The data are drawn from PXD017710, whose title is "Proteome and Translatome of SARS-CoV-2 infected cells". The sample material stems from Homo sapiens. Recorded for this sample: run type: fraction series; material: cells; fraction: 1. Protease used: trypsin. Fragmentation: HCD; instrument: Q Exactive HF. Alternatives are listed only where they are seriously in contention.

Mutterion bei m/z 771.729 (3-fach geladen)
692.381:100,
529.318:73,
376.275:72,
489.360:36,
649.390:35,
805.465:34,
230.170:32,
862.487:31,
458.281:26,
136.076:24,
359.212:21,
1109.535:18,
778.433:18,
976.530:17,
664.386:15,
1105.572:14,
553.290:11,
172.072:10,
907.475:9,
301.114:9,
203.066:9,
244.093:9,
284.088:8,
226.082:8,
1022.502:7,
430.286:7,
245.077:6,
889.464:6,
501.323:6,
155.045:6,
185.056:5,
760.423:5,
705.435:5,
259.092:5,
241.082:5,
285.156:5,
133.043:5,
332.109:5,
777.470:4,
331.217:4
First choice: (+229.16)-EVAYLGNEVSDEEC(+57.02)LK(+229.16) (very strong)
Mods: a TMT 6/10/11-plex tag on the N-terminus, carbamidomethylation on C14 and a TMT 6/10/11-plex tag on K16; Monoisotopic mass: 2312.1612 Da; Matched intensity: 96%; Bonds covered: 15 of 15; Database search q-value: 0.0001; Protein's organism: Homo sapiens; Neutral mass: 2312.165 Da
Annotated peaks:
692.381:100 b4,
529.318:73 b3,
376.275:72 y1,
489.360:36 y2,
649.390:35 y3,
805.465:34 b5,
230.170:32 intact tag,
862.487:31 b6,
458.281:26 b2,
136.076:24 imm. Y,
359.212:21 b1,
1109.535:18 y7,
778.433:18 y4,
976.530:17 b7,
664.386:15 a4,
1105.572:14 b8,
553.290:11 ?,
172.072:10 internal GN,
907.475:9 y5,
301.114:9 internal GNE,
203.066:9 internal SD,
244.093:9 internal NE,
284.088:8 ?,
226.082:8 internal NE-H2O,
1022.502:7 y6,
430.286:7 a2,
245.077:6 internal DE,
889.464:6 y5-H2O,
501.323:6 a3,
155.045:6 ?,
185.056:5 internal SD-H2O,
760.423:5 y4-H2O,
705.435:5 ?,
259.092:5 internal EE,
241.082:5 internal EE-H2O,
285.156:5 internal LGN,
133.043:5 imm. C(cam),
332.109:5 internal SDE,
777.470:4 a5,
331.217:4 a1